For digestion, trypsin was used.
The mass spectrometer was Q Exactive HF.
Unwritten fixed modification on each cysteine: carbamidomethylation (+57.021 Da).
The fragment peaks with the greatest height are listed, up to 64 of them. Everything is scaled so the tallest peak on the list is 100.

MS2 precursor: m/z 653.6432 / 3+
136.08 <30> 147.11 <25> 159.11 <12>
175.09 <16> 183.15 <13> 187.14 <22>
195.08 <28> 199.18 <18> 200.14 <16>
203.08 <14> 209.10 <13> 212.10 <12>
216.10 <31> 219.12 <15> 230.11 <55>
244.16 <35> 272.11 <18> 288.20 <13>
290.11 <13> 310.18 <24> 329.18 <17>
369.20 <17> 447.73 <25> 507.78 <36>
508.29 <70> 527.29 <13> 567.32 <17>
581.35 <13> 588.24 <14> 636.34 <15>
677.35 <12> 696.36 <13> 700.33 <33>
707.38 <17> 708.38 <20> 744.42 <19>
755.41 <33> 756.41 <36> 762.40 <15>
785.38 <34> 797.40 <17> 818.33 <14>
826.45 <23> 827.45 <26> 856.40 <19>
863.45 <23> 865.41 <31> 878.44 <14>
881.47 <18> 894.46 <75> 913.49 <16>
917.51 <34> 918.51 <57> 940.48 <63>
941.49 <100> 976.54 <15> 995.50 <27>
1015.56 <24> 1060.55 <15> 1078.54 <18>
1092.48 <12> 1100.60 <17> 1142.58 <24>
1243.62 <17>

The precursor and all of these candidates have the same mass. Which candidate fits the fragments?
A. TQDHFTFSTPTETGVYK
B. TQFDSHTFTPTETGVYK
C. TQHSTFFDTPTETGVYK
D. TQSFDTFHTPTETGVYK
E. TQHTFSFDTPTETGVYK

Answer: B

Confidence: confident
Fragment assignments:
147.11 → y1
310.18 → y2
567.32 → y5
696.36 → y6
797.40 → y7
894.46 → y8
447.73 → y8^2+
995.50 → y9
1142.58 → y10
1243.62 → y11
865.41 → y15^2+
230.11 → b2
856.40 → y15-18^2+
212.10 → b2-18
136.08 → immonium Y
Further peaks fit a co-eluting peptide: SQLLSVSADGTVK, 2+, precursor 652.86. Ions: b2 216.10, b3 329.18, y7 677.35, y9 863.45, y10 976.54